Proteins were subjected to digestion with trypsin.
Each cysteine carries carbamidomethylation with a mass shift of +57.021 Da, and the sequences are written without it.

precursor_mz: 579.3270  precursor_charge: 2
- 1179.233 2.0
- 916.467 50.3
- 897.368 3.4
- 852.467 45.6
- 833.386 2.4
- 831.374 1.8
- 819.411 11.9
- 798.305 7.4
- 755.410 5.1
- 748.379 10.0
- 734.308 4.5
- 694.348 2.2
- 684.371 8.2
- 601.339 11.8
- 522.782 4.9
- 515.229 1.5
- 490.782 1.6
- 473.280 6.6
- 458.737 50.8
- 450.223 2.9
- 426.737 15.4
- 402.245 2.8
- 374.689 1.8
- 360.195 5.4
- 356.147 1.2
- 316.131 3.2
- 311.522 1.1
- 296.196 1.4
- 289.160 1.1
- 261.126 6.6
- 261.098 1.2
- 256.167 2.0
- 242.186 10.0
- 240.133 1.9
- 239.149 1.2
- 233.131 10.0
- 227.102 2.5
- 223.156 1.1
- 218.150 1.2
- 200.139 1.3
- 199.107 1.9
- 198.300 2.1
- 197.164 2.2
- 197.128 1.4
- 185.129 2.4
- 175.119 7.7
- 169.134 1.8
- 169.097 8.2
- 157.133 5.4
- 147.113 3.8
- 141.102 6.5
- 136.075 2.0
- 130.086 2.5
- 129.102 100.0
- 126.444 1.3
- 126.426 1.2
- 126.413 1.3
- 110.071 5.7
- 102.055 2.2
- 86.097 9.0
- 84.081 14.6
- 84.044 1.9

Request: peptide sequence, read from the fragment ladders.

Precursor m/z 579.3270 at 2+ works out to 1156.639 Da neutral mass.

y fragments, read from the C-terminus, starting with one water and one proton (19.018):
y1 175.119: +156.101 = R
y2 289.160: +114.041 = N
y3 402.245: +113.085 = L/I
y4 473.280: +71.035 = A
y5 601.339: +128.059 = Q
y6 748.379: +147.040 = M(+15.99)
y7 819.411: +71.032 = A
y8 916.467: +97.056 = P
Gap between the last y ion and the whole peptide (MH+): 241.18 = a gap that may be K + L/I (this step gives no order)

The steps fix <241.18>PAM[+15.9949]QALNR, where a mass stands for residues that they leave open. Any L could be I.

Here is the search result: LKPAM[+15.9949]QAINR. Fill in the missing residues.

241.18 = LK (calculated 241.179)
Its calculated mass is 1156.639 Da, and the precursor gives 1156.639.

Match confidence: firm
Peaks accounted for: 84.04 (imm Q-NH3); 84.08 (imm K-NH3); 86.10 (imm L/I); 141.10 (PA-CO internal); 157.13 (AI-CO internal); 169.10 (PA internal); 175.12 (y1); 185.13 (AI internal); 242.19 (b2); 289.16 (y2); 316.13 (PAM[+15.9949] internal); 374.69 (y6^2); 402.25 (y3); 426.74 (b8-NH3^2); 450.22 (y8-NH3^2); 458.74 (y8^2); 473.28 (y4); 490.78 (y9-CH4SO^2); 515.23 (PAM[+15.9949]QA internal); 522.78 (y9^2); 601.34 (y5); 748.38 (y6); 755.41 (y7-CH4SO); 819.41 (y7); 852.47 (b8-NH3); 916.47 (y8)